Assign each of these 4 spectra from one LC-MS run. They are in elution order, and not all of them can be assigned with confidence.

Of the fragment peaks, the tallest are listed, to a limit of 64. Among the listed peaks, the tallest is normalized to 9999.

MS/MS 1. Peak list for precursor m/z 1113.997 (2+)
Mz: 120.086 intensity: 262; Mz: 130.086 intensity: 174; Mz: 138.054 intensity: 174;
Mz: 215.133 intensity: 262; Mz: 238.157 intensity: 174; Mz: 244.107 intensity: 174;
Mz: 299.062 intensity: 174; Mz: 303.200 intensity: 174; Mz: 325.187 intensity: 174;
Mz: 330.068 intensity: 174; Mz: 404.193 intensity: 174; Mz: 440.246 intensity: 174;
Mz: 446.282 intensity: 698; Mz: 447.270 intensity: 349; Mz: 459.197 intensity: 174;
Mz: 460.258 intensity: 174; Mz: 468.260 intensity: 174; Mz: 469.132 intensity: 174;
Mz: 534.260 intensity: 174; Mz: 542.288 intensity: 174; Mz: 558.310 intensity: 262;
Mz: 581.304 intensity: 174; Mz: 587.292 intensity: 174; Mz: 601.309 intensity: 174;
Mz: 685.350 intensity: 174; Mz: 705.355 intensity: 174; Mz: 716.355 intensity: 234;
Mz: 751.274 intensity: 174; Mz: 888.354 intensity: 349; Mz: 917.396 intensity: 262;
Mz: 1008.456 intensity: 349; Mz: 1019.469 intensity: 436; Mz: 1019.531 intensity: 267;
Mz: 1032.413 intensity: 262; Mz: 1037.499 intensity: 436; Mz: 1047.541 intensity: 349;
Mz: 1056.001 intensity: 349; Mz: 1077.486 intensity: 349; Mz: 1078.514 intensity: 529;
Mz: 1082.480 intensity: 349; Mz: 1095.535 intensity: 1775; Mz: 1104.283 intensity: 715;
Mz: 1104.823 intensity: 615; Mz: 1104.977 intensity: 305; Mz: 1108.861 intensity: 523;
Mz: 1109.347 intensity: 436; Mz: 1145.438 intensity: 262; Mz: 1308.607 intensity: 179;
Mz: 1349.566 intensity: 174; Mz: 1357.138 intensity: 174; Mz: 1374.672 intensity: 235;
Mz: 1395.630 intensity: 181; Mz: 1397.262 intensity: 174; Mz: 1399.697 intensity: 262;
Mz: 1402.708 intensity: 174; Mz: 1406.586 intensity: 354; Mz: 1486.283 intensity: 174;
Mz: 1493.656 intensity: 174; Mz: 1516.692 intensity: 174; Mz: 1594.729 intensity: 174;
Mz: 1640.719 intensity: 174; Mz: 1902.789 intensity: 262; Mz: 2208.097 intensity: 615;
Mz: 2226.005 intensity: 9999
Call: NPIGGFFSGGLFGSTSSSSS(ph)PR at M+1 (confidence 45%); NPIGGFFSGGLFGSTSSSS(ph)SPR at M+1 (confidence 10%); NPIGGFFSGGLFGSTSSS(ph)SSPR at M+1 (confidence 10%); NPIGGFFSGGLFGSTSS(ph)SSSPR at M+1 (confidence 5%); something unlisted (confidence 30%)
The peaks do not settle the modification site.
Neutral mass: 2225.979 Da (M+1 peak)
Labelled peaks (first sequence):
Mz: 120.086 intensity: 262 id: ?; Mz: 130.086 intensity: 174 id: ?; Mz: 138.054 intensity: 174 id: ?;
Mz: 215.133 intensity: 262 id: ?; Mz: 238.157 intensity: 174 id: ?; Mz: 244.107 intensity: 174 id: ?;
Mz: 299.062 intensity: 174 id: ?; Mz: 303.200 intensity: 174 id: ?; Mz: 325.187 intensity: 174 id: b(3);
Mz: 330.068 intensity: 174 id: ?; Mz: 404.193 intensity: 174 id: ?; Mz: 440.246 intensity: 174 id: ?;
Mz: 446.282 intensity: 698 id: ?; Mz: 447.270 intensity: 349 id: ?; Mz: 459.197 intensity: 174 id: ?;
Mz: 460.258 intensity: 174 id: ?; Mz: 468.260 intensity: 174 id: ?; Mz: 469.132 intensity: 174 id: ?;
Mz: 534.260 intensity: 174 id: ?; Mz: 542.288 intensity: 174 id: ?; Mz: 558.310 intensity: 262 id: ?;
Mz: 581.304 intensity: 174 id: ?; Mz: 587.292 intensity: 174 id: ?; Mz: 601.309 intensity: 174 id: ?;
Mz: 685.350 intensity: 174 id: ?; Mz: 705.355 intensity: 174 id: ?; Mz: 716.355 intensity: 234 id: b(7)-NH3;
Mz: 751.274 intensity: 174 id: ?; Mz: 888.354 intensity: 349 id: y(8); Mz: 917.396 intensity: 262 id: ?;
Mz: 1008.456 intensity: 349 id: ?; Mz: 1019.469 intensity: 436 id: ?; Mz: 1019.531 intensity: 267 id: ?;
Mz: 1032.413 intensity: 262 id: y(10); Mz: 1037.499 intensity: 436 id: ?; Mz: 1047.541 intensity: 349 id: b(11);
Mz: 1056.001 intensity: 349 id: ?; Mz: 1077.486 intensity: 349 id: ?; Mz: 1078.514 intensity: 529 id: ?;
Mz: 1082.480 intensity: 349 id: ?; Mz: 1095.535 intensity: 1775 id: ?; Mz: 1104.283 intensity: 715 id: ?;
Mz: 1104.823 intensity: 615 id: ?; Mz: 1104.977 intensity: 305 id: parent-NH3^2+; Mz: 1108.861 intensity: 523 id: ?;
Mz: 1109.347 intensity: 436 id: ?; Mz: 1145.438 intensity: 262 id: ?; Mz: 1308.607 intensity: 179 id: y(14)-H3PO4;
Mz: 1349.566 intensity: 174 id: y(13); Mz: 1357.138 intensity: 174 id: ?; Mz: 1374.672 intensity: 235 id: ?;
Mz: 1395.630 intensity: 181 id: y(15)-H3PO4; Mz: 1397.262 intensity: 174 id: ?; Mz: 1399.697 intensity: 262 id: ?;
Mz: 1402.708 intensity: 174 id: ?; Mz: 1406.586 intensity: 354 id: y(14); Mz: 1486.283 intensity: 174 id: ?;
Mz: 1493.656 intensity: 174 id: y(15); Mz: 1516.692 intensity: 174 id: ?; Mz: 1594.729 intensity: 174 id: ?;
Mz: 1640.719 intensity: 174 id: y(16); Mz: 1902.789 intensity: 262 id: ?; Mz: 2208.097 intensity: 615 id: ?;
Mz: 2226.005 intensity: 9999 id: parent

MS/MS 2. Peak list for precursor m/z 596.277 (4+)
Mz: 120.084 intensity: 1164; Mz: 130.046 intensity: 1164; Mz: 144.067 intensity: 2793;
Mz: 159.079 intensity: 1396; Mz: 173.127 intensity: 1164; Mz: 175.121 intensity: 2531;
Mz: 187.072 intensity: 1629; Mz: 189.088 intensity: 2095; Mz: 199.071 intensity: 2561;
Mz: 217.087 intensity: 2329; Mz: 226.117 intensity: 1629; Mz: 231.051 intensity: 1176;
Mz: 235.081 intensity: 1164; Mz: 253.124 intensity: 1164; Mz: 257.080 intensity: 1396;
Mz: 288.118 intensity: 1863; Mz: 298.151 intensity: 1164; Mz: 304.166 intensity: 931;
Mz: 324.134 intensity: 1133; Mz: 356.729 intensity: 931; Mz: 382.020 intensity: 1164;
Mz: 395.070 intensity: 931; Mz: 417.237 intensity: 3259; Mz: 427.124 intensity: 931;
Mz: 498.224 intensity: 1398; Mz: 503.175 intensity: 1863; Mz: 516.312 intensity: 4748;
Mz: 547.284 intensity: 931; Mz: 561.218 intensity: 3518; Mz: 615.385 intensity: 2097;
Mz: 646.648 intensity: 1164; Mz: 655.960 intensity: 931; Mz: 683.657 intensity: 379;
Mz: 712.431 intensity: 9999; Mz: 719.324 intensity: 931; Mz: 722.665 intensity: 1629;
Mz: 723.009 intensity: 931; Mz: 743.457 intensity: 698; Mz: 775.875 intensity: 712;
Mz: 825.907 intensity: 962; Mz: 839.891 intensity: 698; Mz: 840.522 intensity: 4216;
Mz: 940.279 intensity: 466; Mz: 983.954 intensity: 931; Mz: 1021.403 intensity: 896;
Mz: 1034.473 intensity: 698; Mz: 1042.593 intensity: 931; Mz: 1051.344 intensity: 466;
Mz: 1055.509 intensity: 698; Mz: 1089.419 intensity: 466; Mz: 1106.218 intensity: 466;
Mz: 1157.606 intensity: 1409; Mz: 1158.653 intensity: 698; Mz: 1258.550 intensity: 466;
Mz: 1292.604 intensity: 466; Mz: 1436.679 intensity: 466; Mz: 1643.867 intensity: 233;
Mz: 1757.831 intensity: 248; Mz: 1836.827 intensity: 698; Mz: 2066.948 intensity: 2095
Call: DTVTGETLC(gsh)DSDKPVVLER (confidence 85%); something unlisted (confidence 15%)
Share of listed intensity explained: 46%
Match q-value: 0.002
Neutral mass: 2381.079 Da
Labelled peaks:
Mz: 120.084 intensity: 1164 id: ?; Mz: 130.046 intensity: 1164 id: ?; Mz: 144.067 intensity: 2793 id: ?;
Mz: 159.079 intensity: 1396 id: ?; Mz: 173.127 intensity: 1164 id: ?; Mz: 175.121 intensity: 2531 id: y(1);
Mz: 187.072 intensity: 1629 id: int. GE; Mz: 189.088 intensity: 2095 id: a(2); Mz: 199.071 intensity: 2561 id: b(2)-H2O;
Mz: 217.087 intensity: 2329 id: ?; Mz: 226.117 intensity: 1629 id: ?; Mz: 231.051 intensity: 1176 id: ?;
Mz: 235.081 intensity: 1164 id: ?; Mz: 253.124 intensity: 1164 id: ?; Mz: 257.080 intensity: 1396 id: ?;
Mz: 288.118 intensity: 1863 id: int. TGE; Mz: 298.151 intensity: 1164 id: ?; Mz: 304.166 intensity: 931 id: y(2);
Mz: 324.134 intensity: 1133 id: ?; Mz: 356.729 intensity: 931 id: ?; Mz: 382.020 intensity: 1164 id: ?;
Mz: 395.070 intensity: 931 id: ?; Mz: 417.237 intensity: 3259 id: ?; Mz: 427.124 intensity: 931 id: ?;
Mz: 498.224 intensity: 1398 id: ?; Mz: 503.175 intensity: 1863 id: ?; Mz: 516.312 intensity: 4748 id: y(4);
Mz: 547.284 intensity: 931 id: ?; Mz: 561.218 intensity: 3518 id: ?; Mz: 615.385 intensity: 2097 id: y(5);
Mz: 646.648 intensity: 1164 id: ?; Mz: 655.960 intensity: 931 id: y(15)^3+; Mz: 683.657 intensity: 379 id: ?;
Mz: 712.431 intensity: 9999 id: y(6); Mz: 719.324 intensity: 931 id: ?; Mz: 722.665 intensity: 1629 id: y(17)^3+;
Mz: 723.009 intensity: 931 id: ?; Mz: 743.457 intensity: 698 id: ?; Mz: 775.875 intensity: 712 id: ?;
Mz: 825.907 intensity: 962 id: ?; Mz: 839.891 intensity: 698 id: y(12)^2+; Mz: 840.522 intensity: 4216 id: y(7);
Mz: 940.279 intensity: 466 id: ?; Mz: 983.954 intensity: 931 id: ?; Mz: 1021.403 intensity: 896 id: ?;
Mz: 1034.473 intensity: 698 id: ?; Mz: 1042.593 intensity: 931 id: y(9); Mz: 1051.344 intensity: 466 id: ?;
Mz: 1055.509 intensity: 698 id: ?; Mz: 1089.419 intensity: 466 id: ?; Mz: 1106.218 intensity: 466 id: ?;
Mz: 1157.606 intensity: 1409 id: y(10); Mz: 1158.653 intensity: 698 id: ?; Mz: 1258.550 intensity: 466 id: ?;
Mz: 1292.604 intensity: 466 id: ?; Mz: 1436.679 intensity: 466 id: ?; Mz: 1643.867 intensity: 233 id: ?;
Mz: 1757.831 intensity: 248 id: ?; Mz: 1836.827 intensity: 698 id: ?; Mz: 2066.948 intensity: 2095 id: y(16)

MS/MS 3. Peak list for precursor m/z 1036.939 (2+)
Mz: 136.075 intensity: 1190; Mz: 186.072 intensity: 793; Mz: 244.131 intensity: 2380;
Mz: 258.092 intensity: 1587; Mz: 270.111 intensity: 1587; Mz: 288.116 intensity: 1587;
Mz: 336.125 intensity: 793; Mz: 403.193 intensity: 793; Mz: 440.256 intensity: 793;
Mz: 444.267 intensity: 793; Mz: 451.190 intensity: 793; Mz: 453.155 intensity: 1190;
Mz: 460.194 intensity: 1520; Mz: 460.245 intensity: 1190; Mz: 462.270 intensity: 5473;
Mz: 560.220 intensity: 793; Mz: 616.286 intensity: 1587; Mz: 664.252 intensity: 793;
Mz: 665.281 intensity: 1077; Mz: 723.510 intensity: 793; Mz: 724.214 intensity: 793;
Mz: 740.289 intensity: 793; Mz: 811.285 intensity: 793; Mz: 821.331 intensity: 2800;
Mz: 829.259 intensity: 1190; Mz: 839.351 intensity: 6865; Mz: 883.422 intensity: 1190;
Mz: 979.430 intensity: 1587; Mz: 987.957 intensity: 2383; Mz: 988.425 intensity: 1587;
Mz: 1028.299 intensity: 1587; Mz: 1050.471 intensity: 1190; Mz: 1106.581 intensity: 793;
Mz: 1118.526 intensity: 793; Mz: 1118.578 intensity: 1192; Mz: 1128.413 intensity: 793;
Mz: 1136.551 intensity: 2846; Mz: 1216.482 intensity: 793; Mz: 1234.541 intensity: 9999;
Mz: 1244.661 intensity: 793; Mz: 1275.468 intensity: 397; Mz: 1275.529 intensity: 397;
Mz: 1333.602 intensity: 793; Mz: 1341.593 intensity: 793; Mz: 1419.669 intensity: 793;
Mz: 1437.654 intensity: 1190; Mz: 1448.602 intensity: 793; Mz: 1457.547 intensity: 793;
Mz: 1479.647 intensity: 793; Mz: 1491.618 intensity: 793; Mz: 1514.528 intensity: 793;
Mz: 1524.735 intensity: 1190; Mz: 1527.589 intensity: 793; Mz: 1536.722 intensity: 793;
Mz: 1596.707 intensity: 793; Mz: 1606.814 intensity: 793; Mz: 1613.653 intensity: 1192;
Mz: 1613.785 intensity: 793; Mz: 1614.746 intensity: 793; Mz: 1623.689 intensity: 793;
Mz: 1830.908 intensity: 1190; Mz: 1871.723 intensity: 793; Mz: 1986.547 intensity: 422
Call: DTAYSSDVPSS(ph)GPLRPC(cam)PS (confidence 60%); DTAYSSDVPS(ph)SGPLRPC(cam)PS (confidence 35%)
The peaks do not settle the modification site.
Neutral mass: 2071.863 Da
Labelled peaks (first sequence):
Mz: 136.075 intensity: 1190 id: Imm-Y; Mz: 186.072 intensity: 793 id: ?; Mz: 244.131 intensity: 2380 id: ?;
Mz: 258.092 intensity: 1587 id: int. PC(cam); Mz: 270.111 intensity: 1587 id: b(3)-H2O; Mz: 288.116 intensity: 1587 id: b(3);
Mz: 336.125 intensity: 793 id: ?; Mz: 403.193 intensity: 793 id: ?; Mz: 440.256 intensity: 793 id: ?;
Mz: 444.267 intensity: 793 id: ?; Mz: 451.190 intensity: 793 id: b(4); Mz: 453.155 intensity: 1190 id: ?;
Mz: 460.194 intensity: 1520 id: y(4); Mz: 460.245 intensity: 1190 id: ?; Mz: 462.270 intensity: 5473 id: ?;
Mz: 560.220 intensity: 793 id: ?; Mz: 616.286 intensity: 1587 id: y(5); Mz: 664.252 intensity: 793 id: ?;
Mz: 665.281 intensity: 1077 id: ?; Mz: 723.510 intensity: 793 id: ?; Mz: 724.214 intensity: 793 id: ?;
Mz: 740.289 intensity: 793 id: b(7); Mz: 811.285 intensity: 793 id: ?; Mz: 821.331 intensity: 2800 id: b(8)-H2O;
Mz: 829.259 intensity: 1190 id: ?; Mz: 839.351 intensity: 6865 id: b(8); Mz: 883.422 intensity: 1190 id: ?;
Mz: 979.430 intensity: 1587 id: y(18)^2+; Mz: 987.957 intensity: 2383 id: parent-H3PO4^2+; Mz: 988.425 intensity: 1587 id: ?;
Mz: 1028.299 intensity: 1587 id: ?; Mz: 1050.471 intensity: 1190 id: y(9); Mz: 1106.581 intensity: 793 id: ?;
Mz: 1118.526 intensity: 793 id: ?; Mz: 1118.578 intensity: 1192 id: ?; Mz: 1128.413 intensity: 793 id: ?;
Mz: 1136.551 intensity: 2846 id: y(11)-H3PO4; Mz: 1216.482 intensity: 793 id: ?; Mz: 1234.541 intensity: 9999 id: y(11);
Mz: 1244.661 intensity: 793 id: ?; Mz: 1275.468 intensity: 397 id: ?; Mz: 1275.529 intensity: 397 id: ?;
Mz: 1333.602 intensity: 793 id: y(12); Mz: 1341.593 intensity: 793 id: ?; Mz: 1419.669 intensity: 793 id: ?;
Mz: 1437.654 intensity: 1190 id: y(14)-H3PO4; Mz: 1448.602 intensity: 793 id: y(13); Mz: 1457.547 intensity: 793 id: ?;
Mz: 1479.647 intensity: 793 id: ?; Mz: 1491.618 intensity: 793 id: ?; Mz: 1514.528 intensity: 793 id: ?;
Mz: 1524.735 intensity: 1190 id: y(15)-H3PO4; Mz: 1527.589 intensity: 793 id: ?; Mz: 1536.722 intensity: 793 id: ?;
Mz: 1596.707 intensity: 793 id: ?; Mz: 1606.814 intensity: 793 id: ?; Mz: 1613.653 intensity: 1192 id: b(15);
Mz: 1613.785 intensity: 793 id: ?; Mz: 1614.746 intensity: 793 id: ?; Mz: 1623.689 intensity: 793 id: ?;
Mz: 1830.908 intensity: 1190 id: ?; Mz: 1871.723 intensity: 793 id: ?; Mz: 1986.547 intensity: 422 id: ?

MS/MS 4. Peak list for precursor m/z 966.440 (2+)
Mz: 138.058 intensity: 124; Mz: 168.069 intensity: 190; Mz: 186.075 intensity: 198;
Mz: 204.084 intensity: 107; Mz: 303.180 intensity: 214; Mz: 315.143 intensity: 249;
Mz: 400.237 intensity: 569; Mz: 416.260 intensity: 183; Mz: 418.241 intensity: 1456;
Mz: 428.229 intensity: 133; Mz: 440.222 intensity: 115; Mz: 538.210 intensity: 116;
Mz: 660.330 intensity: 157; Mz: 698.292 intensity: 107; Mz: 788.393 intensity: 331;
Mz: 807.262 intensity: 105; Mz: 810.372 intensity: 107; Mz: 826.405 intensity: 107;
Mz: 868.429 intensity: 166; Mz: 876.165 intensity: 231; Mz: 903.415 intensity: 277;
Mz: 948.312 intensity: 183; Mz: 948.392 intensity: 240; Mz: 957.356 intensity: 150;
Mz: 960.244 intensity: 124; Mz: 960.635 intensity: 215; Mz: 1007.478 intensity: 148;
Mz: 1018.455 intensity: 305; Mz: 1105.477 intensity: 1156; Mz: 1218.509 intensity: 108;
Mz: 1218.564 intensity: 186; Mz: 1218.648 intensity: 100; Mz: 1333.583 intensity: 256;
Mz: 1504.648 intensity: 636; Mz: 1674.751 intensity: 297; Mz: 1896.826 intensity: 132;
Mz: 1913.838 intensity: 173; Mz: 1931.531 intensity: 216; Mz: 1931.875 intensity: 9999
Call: WAGLGNDISDDQQ(deam)DIQR (confidence 90%)
Share of listed intensity explained: 76%
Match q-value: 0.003
Neutral mass: 1930.865 Da
Labelled peaks:
Mz: 138.058 intensity: 124 id: ?; Mz: 168.069 intensity: 190 id: ?; Mz: 186.075 intensity: 198 id: ?;
Mz: 204.084 intensity: 107 id: ?; Mz: 303.180 intensity: 214 id: y(2); Mz: 315.143 intensity: 249 id: b(3);
Mz: 400.237 intensity: 569 id: a(4); Mz: 416.260 intensity: 183 id: y(3); Mz: 418.241 intensity: 1456 id: ?;
Mz: 428.229 intensity: 133 id: b(4); Mz: 440.222 intensity: 115 id: ?; Mz: 538.210 intensity: 116 id: ?;
Mz: 660.330 intensity: 157 id: y(5); Mz: 698.292 intensity: 107 id: ?; Mz: 788.393 intensity: 331 id: y(6);
Mz: 807.262 intensity: 105 id: ?; Mz: 810.372 intensity: 107 id: b(8)-NH3; Mz: 826.405 intensity: 107 id: ?;
Mz: 868.429 intensity: 166 id: ?; Mz: 876.165 intensity: 231 id: ?; Mz: 903.415 intensity: 277 id: y(7);
Mz: 948.312 intensity: 183 id: ?; Mz: 948.392 intensity: 240 id: ?; Mz: 957.356 intensity: 150 id: ?;
Mz: 960.244 intensity: 124 id: ?; Mz: 960.635 intensity: 215 id: ?; Mz: 1007.478 intensity: 148 id: ?;
Mz: 1018.455 intensity: 305 id: y(8); Mz: 1105.477 intensity: 1156 id: y(9); Mz: 1218.509 intensity: 108 id: ?;
Mz: 1218.564 intensity: 186 id: y(10); Mz: 1218.648 intensity: 100 id: ?; Mz: 1333.583 intensity: 256 id: y(11);
Mz: 1504.648 intensity: 636 id: y(13); Mz: 1674.751 intensity: 297 id: y(15); Mz: 1896.826 intensity: 132 id: ?;
Mz: 1913.838 intensity: 173 id: ?; Mz: 1931.531 intensity: 216 id: ?; Mz: 1931.875 intensity: 9999 id: parent

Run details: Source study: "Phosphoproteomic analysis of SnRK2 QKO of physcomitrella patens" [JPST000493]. The study looks for phosphoproteins that act downstream of SnRK2 protein kinases in abscisic acid (ABA) signalling in the moss Physcomitrella patens. Phosphoproteomes of a SnRK2 quadruple knockout mutant were measured by label-free LC-MS/MS, presumably alongside wild type. Sample details: organism: Physcomitrella patens. Peptides were produced with trypsin as the protease. The instrument used was TripleTOF 5600.